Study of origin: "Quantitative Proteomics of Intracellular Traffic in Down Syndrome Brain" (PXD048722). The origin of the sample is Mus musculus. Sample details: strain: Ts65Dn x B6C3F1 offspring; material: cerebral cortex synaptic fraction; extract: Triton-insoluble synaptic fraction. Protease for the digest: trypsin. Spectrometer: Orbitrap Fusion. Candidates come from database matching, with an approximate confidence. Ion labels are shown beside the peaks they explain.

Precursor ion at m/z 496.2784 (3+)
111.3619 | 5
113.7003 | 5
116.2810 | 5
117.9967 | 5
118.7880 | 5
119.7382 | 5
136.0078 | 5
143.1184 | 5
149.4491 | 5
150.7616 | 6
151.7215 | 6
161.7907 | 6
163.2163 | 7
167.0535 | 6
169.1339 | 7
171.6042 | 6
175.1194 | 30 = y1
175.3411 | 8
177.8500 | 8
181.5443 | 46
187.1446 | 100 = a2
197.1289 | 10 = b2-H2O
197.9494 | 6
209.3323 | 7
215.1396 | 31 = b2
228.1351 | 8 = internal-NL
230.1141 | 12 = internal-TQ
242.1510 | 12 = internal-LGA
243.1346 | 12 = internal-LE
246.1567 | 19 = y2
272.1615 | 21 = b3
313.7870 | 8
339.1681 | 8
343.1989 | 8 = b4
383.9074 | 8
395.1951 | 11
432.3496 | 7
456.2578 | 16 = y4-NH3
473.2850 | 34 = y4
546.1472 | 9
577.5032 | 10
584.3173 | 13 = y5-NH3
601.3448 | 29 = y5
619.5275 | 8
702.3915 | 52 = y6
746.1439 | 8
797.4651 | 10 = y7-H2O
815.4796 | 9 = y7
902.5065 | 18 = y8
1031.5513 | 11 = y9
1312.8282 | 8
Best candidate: TLGALESLTQNLAR, probability 99%
Formula: C63H111N19O22; Monoisotopic mass: 1485.8151 Da; Precursor mass error: -1.2 ppm; Matched intensity: 65%; Cleavages seen: 11 of 13; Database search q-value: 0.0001; Source protein: Matrilin-4 (Matn4, O89029); Location: 595-608; Protein's organism: Mus musculus; Observed mass: 1485.813 Da